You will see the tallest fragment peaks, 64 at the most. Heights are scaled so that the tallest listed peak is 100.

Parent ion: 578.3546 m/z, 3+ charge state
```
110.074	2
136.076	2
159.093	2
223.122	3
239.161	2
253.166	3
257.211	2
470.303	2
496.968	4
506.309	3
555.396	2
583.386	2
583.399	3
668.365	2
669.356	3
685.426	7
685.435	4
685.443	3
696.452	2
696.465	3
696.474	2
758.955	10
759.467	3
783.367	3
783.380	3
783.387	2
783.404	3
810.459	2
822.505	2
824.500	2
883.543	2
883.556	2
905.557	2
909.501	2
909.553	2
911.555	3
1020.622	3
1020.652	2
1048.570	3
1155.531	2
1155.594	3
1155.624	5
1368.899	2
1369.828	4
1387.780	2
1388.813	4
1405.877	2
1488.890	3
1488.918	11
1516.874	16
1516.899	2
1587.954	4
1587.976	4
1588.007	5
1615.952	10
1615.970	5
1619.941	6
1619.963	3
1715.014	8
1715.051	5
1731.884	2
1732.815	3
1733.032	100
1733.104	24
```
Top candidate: LSLRLLQSHLRAQVV 90%
Modified residues: none | Formula: C77H137N25O20 | Calculated mass: 1732.0472 Da | Precursor mass error: -3.0 ppm | Intensity explained: 12% | Cleavages seen: 8 of 14 | Protein: Zinc transporter ZIP1 (SLC39A1, Q9NY26) | Protein positions: 225-239 | Stretches of unproven order: S2-R4, Q7-S8, L10-Q13
Identified fragments:
758.955	b(13)^2
1615.970	b(14)
1587.976	a(14)
685.435	y(6)
1619.963	y(14)
911.555	b(8)
583.399	b(5)
555.396	a(5)
1516.899	b(13)
696.474	b(6)
470.303	b(4)

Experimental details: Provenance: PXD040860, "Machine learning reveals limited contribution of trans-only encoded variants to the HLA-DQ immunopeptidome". The material is from Homo sapiens. Conditions of this sample: run type: fraction series; strain: IHW09084; material: HLA-homozygous B lymphoblastoid cells; medium: RPMI with 15% fetal bovine serum and sodium pyruvate; extract: HLA-DQ-bound peptides (SPVL3 antibody affinity eluate); fraction: RP-HPLC fraction 23. The peptides were not produced by a protease digestion step. Data were collected on TripleTOF 5600.